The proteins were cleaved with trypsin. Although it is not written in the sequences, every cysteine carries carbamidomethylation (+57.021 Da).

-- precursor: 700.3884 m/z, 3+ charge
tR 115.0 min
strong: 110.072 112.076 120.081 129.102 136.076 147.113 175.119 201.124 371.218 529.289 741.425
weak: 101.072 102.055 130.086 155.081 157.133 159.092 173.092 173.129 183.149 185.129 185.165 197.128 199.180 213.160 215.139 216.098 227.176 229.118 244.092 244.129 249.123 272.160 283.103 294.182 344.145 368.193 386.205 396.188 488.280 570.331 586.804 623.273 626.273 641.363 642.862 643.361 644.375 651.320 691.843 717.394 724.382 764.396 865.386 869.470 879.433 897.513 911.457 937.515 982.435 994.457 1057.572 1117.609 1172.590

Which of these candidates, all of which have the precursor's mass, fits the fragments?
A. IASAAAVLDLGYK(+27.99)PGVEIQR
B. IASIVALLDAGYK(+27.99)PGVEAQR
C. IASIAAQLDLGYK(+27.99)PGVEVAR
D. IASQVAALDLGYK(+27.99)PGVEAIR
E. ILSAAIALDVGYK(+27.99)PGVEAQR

D - IASQVAALDLGYK(+27.99)PGVEAIR.

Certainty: 90%
Ions assigned:
175.119  y1
488.280  y4
294.182  y5(2+)
644.375  y6
741.425  y7
371.218  y7(2+)
897.513  y8
1117.609  y10
185.129  b2
272.160  b3
570.331  b6
641.363  b7
869.470  b9
157.133  a2
386.205  int. ASQV
101.072  imm Q
102.055  imm E
136.076  imm Y